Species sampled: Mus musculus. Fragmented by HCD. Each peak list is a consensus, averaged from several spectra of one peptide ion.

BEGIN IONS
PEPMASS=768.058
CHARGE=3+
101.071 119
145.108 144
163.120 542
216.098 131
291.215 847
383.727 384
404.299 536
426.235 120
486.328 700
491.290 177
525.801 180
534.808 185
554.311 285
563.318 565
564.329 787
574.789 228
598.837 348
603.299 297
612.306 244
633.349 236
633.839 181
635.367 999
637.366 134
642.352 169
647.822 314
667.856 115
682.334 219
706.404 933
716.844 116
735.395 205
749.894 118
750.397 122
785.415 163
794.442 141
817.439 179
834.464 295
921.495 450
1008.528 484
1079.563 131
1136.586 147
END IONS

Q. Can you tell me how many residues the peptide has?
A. 20 residues.

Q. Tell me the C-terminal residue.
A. Residue: lysine (K).

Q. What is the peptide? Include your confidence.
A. (+144.10)-K(+144.10)S(+79.97)PLGGGGGSGASSQAAC(+57.02)LK(+144.10) (prob. 98%)

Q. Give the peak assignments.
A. [(291.22, "y1"), (404.30, "y2"), (564.33, "y3"), (635.37, "y4"), (706.40, "y5"), (834.46, "y6"), (921.50, "y7"), (1008.53, "y8"), (1136.59, "y10"), (794.44, "b4"), (426.24, "b5++"), (612.31, "b11++"), (647.82, "b12++"), (817.44, "y6-NH3"), (486.33, "b2-H3PO4"), (491.29, "b9-H3PO4++"), (534.81, "b10-H3PO4++"), (574.79, "b10-H2O++"), (563.32, "b11-H3PO4++"), (603.30, "b11-H2O++"), (598.84, "b12-H3PO4++"), (642.35, "b13-H3PO4++"), (682.33, "b13-H2O++"), (749.89, "b15-H3PO4++"), (785.42, "b16-H3PO4++"), (735.40, "p-H3PO4+++"), (216.10, "internal SQ"), (101.07, "imm Q"), (145.11, "cleaved tag"), (750.40, "b15-H3PO4++ iso1")]

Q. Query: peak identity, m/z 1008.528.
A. m/z 1008.528, ion y8, the last 8 residues (SSQAACLK), charge 1+.